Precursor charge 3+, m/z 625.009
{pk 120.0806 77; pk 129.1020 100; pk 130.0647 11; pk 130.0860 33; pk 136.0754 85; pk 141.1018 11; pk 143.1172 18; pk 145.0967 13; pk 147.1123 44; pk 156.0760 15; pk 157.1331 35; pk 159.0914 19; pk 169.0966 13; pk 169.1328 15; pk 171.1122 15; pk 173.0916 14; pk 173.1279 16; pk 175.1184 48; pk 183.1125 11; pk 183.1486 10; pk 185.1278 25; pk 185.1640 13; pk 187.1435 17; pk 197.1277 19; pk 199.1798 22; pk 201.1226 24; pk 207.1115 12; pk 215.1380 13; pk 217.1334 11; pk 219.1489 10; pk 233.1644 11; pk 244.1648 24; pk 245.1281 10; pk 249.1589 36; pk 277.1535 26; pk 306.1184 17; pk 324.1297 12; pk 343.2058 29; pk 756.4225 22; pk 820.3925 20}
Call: KTGVDALAIAIGTSHGAYK
Assignment confidence: 60%
What each peak is:
{pk 120.0806 77 ?; pk 129.1020 100 y1-H2O; pk 130.0647 11 ?; pk 130.0860 33 y1-NH3; pk 136.0754 85 imm(Y); pk 141.1018 11 ?; pk 143.1172 18 ?; pk 145.0967 13 ?; pk 147.1123 44 y1; pk 156.0760 15 ?; pk 157.1331 35 ?; pk 159.0914 19 ?; pk 169.0966 13 ?; pk 169.1328 15 ?; pk 171.1122 15 ?; pk 173.0916 14 ?; pk 173.1279 16 ?; pk 175.1184 48 ?; pk 183.1125 11 ?; pk 183.1486 10 ?; pk 185.1278 25 ?; pk 185.1640 13 ?; pk 187.1435 17 ?; pk 197.1277 19 ?; pk 199.1798 22 ?; pk 201.1226 24 ?; pk 207.1115 12 ?; pk 215.1380 13 ?; pk 217.1334 11 ?; pk 219.1489 10 ?; pk 233.1644 11 ?; pk 244.1648 24 ?; pk 245.1281 10 ?; pk 249.1589 36 ?; pk 277.1535 26 ?; pk 306.1184 17 ?; pk 324.1297 12 ?; pk 343.2058 29 ?; pk 756.4225 22 b8; pk 820.3925 20 y8}

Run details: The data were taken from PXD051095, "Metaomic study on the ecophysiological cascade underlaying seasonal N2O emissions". Long-term metaproteomics, resolved with metagenomes, was combined with ex situ kinetic tests to study the ecophysiology of a nitrous oxide (N2O)-emitting wastewater treatment plant community across seasons. The aim was to find the environmental and operational triggers of nitrification imbalance that lead to N2O emissions. Runs are activated sludge biomass samples collected over time. Sample conditions: organism: wastewater treatment plant microbial community; extract: total protein, tryptic peptides. Cleavage enzyme: trypsin. MS/MS on Q Exactive Plus, fragmentation by HCD.